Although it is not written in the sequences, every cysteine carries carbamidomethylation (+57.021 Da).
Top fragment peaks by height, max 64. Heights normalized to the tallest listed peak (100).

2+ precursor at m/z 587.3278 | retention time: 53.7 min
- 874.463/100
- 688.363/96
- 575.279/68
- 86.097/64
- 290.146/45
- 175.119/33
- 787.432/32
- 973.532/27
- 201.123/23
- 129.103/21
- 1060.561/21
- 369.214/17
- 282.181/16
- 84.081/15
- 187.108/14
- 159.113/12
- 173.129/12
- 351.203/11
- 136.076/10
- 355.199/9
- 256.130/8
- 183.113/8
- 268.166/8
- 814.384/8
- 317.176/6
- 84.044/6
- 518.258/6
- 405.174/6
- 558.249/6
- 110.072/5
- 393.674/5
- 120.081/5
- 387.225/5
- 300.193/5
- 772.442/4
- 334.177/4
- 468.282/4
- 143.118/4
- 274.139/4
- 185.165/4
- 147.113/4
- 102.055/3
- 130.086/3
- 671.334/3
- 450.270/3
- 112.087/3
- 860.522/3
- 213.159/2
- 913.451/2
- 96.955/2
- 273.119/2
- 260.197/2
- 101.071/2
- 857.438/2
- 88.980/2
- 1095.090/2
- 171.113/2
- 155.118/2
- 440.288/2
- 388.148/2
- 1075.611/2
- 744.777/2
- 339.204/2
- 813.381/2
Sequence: LSVSVIGLDDR (near certain)
Modified residues: none; Molecular formula: C50H88N14O18; Calculated monoisotopic mass: 1172.6401 Da; Mass error: +0.8 ppm; Matched intensity: 81%; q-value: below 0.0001; Order not shown by the fragments: none
Peak identities: 86.097: imm L/I; 112.087: imm R-NH3; 143.118: int(IG-CO); 159.113: int(SV-CO); 171.113: int(IG); 173.129: a2; 175.119: y1; 183.113: b2-H2O; 185.165: int(VI-CO); 187.108: int(SV); 201.123: b2; 213.159: int(VI); 256.130: int(SVS-H2O); 273.119: y2-NH3; 274.139: int(SVS); 282.181: b3-H2O; 290.146: y2; 300.193: b3; 369.214: b4-H2O; 387.225: b4; 388.148: y3-NH3; 405.174: y3; 468.282: b5-H2O; 518.258: y4; 558.249: y5-NH3; 575.279: y5; 671.334: y6-NH3; 688.363: y6; 787.432: y7; 857.438: y8-NH3; 874.463: y8; 973.532: y9; 1060.561: y10

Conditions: The biological source of the sample is Schistosoma mansoni. The proteins had been digested by trypsin.